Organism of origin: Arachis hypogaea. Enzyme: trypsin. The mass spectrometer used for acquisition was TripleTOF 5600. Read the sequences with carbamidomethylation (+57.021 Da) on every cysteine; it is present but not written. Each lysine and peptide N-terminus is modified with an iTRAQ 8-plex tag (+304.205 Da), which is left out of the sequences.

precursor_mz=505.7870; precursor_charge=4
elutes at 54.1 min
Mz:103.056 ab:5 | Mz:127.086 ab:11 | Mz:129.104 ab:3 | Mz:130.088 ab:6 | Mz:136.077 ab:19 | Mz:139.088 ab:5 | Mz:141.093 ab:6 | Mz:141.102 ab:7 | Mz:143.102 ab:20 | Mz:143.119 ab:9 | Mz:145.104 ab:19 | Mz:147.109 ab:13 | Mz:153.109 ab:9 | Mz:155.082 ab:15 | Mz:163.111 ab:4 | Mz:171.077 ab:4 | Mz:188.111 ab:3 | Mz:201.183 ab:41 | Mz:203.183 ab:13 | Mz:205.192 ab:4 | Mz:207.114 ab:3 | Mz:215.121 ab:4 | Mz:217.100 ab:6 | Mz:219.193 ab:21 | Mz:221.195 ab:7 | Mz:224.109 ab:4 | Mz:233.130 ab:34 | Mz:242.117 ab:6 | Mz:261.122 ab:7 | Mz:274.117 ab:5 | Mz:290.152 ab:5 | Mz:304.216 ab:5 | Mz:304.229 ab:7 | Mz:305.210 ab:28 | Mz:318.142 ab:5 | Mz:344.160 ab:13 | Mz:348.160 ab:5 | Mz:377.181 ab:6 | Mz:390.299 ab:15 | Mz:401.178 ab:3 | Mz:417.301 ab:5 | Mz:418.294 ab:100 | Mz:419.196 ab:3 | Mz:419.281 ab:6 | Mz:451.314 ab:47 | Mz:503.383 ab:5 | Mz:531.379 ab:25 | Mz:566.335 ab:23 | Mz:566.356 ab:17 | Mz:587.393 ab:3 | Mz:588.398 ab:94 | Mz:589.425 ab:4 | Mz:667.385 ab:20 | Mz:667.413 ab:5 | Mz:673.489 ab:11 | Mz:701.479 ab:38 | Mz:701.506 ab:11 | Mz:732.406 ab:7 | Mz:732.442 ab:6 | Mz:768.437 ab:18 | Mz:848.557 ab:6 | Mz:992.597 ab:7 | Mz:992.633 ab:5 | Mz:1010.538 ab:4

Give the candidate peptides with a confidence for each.
LLGLFSGPYTTDK
Assignment confidence: very strong, 99%

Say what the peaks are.
127.086: internal-GP-CO | 136.077: Y immonium | 155.082: internal-GP | 261.122: internal-PY | 305.210: whole tag | 318.142: internal-GPY | 390.299: a(1) | 418.294: b(1) | 451.314: y(1) | 503.383: a(2) | 531.379: b(2) | 566.335: y(2) | 588.398: b(3) | 667.385: y(3) | 673.489: a(4) | 701.479: b(4) | 768.437: y(4) | 848.557: b(5) | 992.597: b(7) | 1010.538: y(6)-H2O

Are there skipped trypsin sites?
Missed sites: 0.

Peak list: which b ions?
b1, b2, b3, b4, b5 and b7.